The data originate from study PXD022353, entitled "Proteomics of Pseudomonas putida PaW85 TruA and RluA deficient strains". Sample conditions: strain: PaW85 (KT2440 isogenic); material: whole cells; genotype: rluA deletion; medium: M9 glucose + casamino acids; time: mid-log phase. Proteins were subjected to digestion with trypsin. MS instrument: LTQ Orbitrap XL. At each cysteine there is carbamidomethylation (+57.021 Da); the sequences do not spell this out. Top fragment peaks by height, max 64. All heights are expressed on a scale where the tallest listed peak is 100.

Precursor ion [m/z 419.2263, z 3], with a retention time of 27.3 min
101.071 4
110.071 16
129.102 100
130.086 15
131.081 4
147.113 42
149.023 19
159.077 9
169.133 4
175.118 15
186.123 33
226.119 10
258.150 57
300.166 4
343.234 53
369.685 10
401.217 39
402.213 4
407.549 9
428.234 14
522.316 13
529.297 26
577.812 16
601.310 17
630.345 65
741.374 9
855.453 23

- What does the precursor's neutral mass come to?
  M = (m/z − 1.00728) × 3 = 1254.657 Da.

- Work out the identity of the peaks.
  101.071  imm(Q)
129.102  y1-H2O
130.086  y1-NH3
131.081  a2
147.113  y1
159.077  b2
186.123  internal GK
226.119  internal PQ
300.166  internal GKN
343.234  y3
401.217  b4
428.234  y8++
529.297  y5
577.812  y11++
630.345  y6
741.374  y7-NH3
855.453  y8

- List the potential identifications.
  #1 TGKNPQTGEPVK | 99%

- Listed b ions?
  b2 and b4.